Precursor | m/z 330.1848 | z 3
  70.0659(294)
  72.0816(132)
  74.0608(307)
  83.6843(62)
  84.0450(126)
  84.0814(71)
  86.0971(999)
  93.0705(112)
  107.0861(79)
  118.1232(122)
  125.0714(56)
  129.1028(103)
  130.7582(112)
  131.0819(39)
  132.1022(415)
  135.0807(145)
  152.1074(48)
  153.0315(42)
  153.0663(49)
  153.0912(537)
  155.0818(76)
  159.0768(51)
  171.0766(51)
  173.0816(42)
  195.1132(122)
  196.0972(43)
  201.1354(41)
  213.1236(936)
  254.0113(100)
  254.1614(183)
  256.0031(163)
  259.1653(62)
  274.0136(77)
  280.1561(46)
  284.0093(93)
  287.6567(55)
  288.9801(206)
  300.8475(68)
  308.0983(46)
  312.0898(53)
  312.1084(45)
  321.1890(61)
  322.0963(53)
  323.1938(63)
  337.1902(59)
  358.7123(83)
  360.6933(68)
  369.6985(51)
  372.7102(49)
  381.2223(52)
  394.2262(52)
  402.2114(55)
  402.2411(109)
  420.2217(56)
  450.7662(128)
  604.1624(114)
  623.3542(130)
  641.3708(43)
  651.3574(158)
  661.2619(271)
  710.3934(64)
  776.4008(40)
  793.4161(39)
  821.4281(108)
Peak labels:
132.10  y1
254.16  b2
651.36  b6-H2O
369.70  b7-H2O++
420.22  b8-H2O++
70.07  immonium P
74.06  immonium T
84.05  immonium E-H2O
84.08  immonium K-NH3
86.10  immonium L/I
Plausible peptides:
1) RPKEGTSTL (80%)

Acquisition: The analysed material came from Homo sapiens. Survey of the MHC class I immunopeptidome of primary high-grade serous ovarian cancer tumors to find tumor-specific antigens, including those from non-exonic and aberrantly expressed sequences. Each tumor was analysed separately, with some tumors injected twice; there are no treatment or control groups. Conditions of this sample: material: ovarian tumor tissue; clinical group: high-grade serous ovarian carcinoma; extract: MHC class I immunoprecipitated peptides (W6/32). Digestion protocol: none (no protease). The peptides were measured on Q Exactive HF.